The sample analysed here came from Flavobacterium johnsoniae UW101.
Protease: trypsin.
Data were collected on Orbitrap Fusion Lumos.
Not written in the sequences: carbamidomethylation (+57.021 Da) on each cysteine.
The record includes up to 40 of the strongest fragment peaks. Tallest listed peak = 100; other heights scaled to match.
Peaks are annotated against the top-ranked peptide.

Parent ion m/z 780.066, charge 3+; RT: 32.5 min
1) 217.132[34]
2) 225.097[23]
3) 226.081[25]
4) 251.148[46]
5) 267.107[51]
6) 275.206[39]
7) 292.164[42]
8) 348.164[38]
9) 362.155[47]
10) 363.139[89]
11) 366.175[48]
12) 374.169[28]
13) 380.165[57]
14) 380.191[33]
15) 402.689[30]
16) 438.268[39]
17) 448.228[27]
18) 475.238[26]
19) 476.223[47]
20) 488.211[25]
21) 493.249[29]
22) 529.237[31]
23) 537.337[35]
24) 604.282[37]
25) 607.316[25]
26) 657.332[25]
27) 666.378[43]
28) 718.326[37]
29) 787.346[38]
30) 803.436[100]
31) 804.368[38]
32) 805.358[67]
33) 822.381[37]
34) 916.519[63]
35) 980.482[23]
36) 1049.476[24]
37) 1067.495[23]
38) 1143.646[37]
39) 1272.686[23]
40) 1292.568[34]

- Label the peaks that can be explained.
  275.206: y2
438.268: y3
537.337: y4
666.378: y5
803.436: y6
916.519: y7
1143.646: y9
1272.686: y10
380.165: b3
493.249: b4
822.381: b7
225.097: b2-H2O
226.081: b2-NH3
362.155: b3-H2O
363.139: b3-NH3
475.238: b4-H2O
476.223: b4-NH3
604.282: b5-NH3
718.326: b6-NH3
804.368: b7-H2O
805.358: b7-NH3
402.689: b7-H2O²⁺
1049.476: b9-NH3
1292.568: b11-NH3
251.148: int(HL)
267.107: int(HE)
292.164: int(YK)
348.164: int(HEV-H2O)
366.175: int(HEV)
374.169: int(PFE)
380.191: int(LHE)
488.211: int(PFEN)
529.237: int(HEVY)

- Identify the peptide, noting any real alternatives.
  QNHLQNSPFENLLHEVYKK
Estimated confidence: firm

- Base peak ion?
  It is y6 at m/z 803.436: the last 6 residues (HEVYKK), charge 1+.

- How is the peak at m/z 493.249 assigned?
  Assignment for m/z 493.249: b4, i.e. the first 4 residues (QNHL), charge 1+.

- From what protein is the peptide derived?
  Transcriptional regulator, AraC family (Fjoh_3380, A5FEH9), residues 142 to 160.